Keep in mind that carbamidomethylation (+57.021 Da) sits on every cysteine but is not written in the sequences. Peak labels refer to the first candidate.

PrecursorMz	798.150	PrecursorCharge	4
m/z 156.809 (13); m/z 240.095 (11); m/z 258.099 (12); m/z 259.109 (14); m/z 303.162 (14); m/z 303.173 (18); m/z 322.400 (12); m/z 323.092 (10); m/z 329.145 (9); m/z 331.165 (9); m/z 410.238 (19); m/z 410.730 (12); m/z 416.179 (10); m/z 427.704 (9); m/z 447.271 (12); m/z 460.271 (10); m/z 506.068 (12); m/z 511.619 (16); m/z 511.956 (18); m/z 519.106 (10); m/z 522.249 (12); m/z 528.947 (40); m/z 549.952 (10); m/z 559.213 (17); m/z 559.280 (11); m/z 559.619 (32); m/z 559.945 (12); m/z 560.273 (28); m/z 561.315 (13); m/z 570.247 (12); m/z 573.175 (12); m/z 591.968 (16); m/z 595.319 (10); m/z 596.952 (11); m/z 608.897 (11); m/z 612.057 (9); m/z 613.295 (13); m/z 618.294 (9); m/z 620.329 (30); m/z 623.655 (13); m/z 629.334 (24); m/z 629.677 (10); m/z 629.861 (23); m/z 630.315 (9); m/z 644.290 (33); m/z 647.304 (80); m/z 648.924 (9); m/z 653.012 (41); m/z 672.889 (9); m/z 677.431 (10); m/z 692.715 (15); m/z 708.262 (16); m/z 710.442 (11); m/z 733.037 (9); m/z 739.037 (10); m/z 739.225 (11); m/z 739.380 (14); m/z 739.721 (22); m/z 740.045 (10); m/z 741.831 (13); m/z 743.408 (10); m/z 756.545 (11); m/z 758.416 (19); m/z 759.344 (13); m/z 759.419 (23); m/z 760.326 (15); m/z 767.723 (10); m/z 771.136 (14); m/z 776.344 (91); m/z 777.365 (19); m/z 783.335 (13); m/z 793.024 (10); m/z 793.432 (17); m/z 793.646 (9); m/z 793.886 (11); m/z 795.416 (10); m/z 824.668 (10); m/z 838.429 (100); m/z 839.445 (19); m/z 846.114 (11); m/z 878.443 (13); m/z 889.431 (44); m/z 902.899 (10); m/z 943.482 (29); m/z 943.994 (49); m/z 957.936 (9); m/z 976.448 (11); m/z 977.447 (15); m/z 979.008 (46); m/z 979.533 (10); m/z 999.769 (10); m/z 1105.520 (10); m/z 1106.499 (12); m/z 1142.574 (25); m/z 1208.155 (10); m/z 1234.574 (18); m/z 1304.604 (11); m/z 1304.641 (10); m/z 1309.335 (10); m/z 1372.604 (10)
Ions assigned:
mz,ion
303.173,y2 +QR
560.273,y4 +QE
647.304,y5 +S
776.344,y6 +E
889.431,y7 +L
976.448,y8 +S
1105.520,y9 +E
1304.604,y11 +AQ
460.271,b8^2
629.861,b11^2 +PEI
758.416,b13^2 +QE
838.429,b14^2 +C
559.280,b14^3
943.482,b16^2 +PI
629.334,b16^3
979.008,b17^2 +A
653.012,b17^3
767.723,b20^3 +QES
644.290,y11-NH3^2
957.936,y16-NH3^2
878.443,b15-NH3^2
1142.574,b20-NH3^2
793.646,precursor-H2O^4
793.886,precursor-NH3^4
329.145,int(AQE)
410.238,int(PIAQ)
Ranking:
  RAPLRPEVPEIQECPIAQESLESQEQR, 0.90
Molecular formula: C134H221N41O47S
Theoretical neutral mass: 3188.5884 Da
Bond coverage: 13 of 26
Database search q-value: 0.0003
Precursor neutral mass: 3188.571 Da
Order not shown by the fragments: R1-V8, P9-I11, Q12-E13, P15-I16, Q24-E25, Q26-R27

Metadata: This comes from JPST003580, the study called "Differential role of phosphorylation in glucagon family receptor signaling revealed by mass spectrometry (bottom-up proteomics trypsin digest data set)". The specimen is from Homo sapiens. Digested with trypsin.